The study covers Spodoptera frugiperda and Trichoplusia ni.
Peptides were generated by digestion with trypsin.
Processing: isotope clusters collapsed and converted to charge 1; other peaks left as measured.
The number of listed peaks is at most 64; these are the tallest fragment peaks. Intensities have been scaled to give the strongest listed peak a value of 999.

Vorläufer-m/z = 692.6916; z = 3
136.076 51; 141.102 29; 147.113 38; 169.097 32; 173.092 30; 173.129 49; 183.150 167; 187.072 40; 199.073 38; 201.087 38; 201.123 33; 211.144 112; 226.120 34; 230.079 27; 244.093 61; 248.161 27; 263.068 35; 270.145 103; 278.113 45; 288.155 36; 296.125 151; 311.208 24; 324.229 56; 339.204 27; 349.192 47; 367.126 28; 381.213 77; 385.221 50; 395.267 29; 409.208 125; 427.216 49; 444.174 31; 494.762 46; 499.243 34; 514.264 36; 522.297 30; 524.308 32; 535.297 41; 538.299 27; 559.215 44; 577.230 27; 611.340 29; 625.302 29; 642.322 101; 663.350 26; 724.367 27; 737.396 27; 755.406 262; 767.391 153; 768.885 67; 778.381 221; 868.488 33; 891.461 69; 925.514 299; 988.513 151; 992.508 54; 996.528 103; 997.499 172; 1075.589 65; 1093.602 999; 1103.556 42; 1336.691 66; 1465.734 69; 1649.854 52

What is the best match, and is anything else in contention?
ESPLLAEGGEPAGILQEHTK
ID confidence: 0.99

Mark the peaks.
* 141.10 = internal PA-CO
* 147.11 = y1
* 169.10 = internal PA
* 173.09 = internal AE-CO
* 183.15 = internal PL-CO
* 187.07 = internal EG
* 199.07 = b2-H2O
* 201.09 = internal AE
* 211.14 = internal PL
* 226.12 = internal PAG
* 244.09 = internal EGG
* 248.16 = y2
* 296.13 = b3-H2O
* 324.23 = internal PLL
* 339.20 = internal PAGI
* 385.22 = y3
* 395.27 = internal PLLA
* 409.21 = b4-H2O
* 427.22 = b4
* 514.26 = y4
* 522.30 = b5-H2O
* 524.31 = internal PLLAE
* 538.30 = y10-H2O 2+
* 611.34 = b6
* 625.30 = y5-NH3
* 642.32 = y5
* 724.37 = y14-H2O 2+
* 737.40 = y6-H2O
* 755.41 = y6
* 768.89 = y15 2+
* 868.49 = y7
* 925.51 = y8
* 1075.59 = y10-H2O
* 1093.60 = y10
* 1336.69 = y13
* 1465.73 = y14
* 1649.85 = y16

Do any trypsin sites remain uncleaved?
None were missed.

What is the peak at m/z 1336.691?
The peak at m/z 1336.691 is assigned to y13, which represents the last 13 residues (GGEPAGILQEHTK), charge 1+.

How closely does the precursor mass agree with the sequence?
Compared with the calculated m/z (692.6918), the error amounts to -0.3 ppm.